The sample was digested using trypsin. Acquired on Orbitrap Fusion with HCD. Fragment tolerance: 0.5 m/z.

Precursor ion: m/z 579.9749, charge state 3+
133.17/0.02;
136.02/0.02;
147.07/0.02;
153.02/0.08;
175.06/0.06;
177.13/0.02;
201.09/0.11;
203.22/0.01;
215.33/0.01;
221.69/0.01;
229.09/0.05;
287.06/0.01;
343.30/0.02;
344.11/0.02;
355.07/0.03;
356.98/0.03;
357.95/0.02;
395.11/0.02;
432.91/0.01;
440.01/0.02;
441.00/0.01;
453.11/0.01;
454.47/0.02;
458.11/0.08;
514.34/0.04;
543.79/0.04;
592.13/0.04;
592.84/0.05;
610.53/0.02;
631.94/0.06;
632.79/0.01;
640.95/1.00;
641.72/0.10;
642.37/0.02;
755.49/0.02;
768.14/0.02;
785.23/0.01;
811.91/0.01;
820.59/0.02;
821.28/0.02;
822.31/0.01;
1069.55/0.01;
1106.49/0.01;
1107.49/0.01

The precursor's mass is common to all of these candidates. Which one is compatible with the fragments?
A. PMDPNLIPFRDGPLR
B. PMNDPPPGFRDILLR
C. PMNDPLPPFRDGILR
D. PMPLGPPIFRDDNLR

PMNDPPPGFRDILLR, choice B. Matched b and y ion counts: 9 for A, 12 for B, 10 for C and 8 for D.

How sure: firm
Marked peaks: y1 = 175.06; y4 = 514.34; y9++ = 543.79; y10++ = 592.84; y11++ = 640.95; y13++ = 755.49; b2 = 229.09; b4 = 458.11; y11-H2O++ = 631.94; a2 or y3++ = 201.09